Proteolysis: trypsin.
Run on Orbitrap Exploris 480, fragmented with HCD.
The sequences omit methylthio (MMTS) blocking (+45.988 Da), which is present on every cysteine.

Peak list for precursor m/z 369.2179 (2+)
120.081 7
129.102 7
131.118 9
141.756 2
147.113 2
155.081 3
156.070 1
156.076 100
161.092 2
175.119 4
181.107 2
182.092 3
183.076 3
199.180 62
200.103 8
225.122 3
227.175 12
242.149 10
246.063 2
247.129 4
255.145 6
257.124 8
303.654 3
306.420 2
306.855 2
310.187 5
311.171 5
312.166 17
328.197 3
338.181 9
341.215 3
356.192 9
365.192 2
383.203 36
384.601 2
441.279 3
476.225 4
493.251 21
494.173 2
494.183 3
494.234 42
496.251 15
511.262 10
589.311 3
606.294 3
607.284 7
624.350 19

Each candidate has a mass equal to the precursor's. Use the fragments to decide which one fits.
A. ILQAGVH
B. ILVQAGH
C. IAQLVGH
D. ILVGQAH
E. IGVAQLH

The answer is A, ILQAGVH.

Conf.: 99%
Peak identities:
- 156.076: y1
- 255.145: y2
- 312.166: y3
- 383.203: y4
- 511.262: y5
- 624.350: y6
- 227.175: b2
- 365.192: y4-H2O
- 494.234: y5-NH3
- 199.180: a2
- 200.103: int(QA)
- 242.149: int(LQ)
- 257.124: int(QAG)
- 356.192: int(QAGV)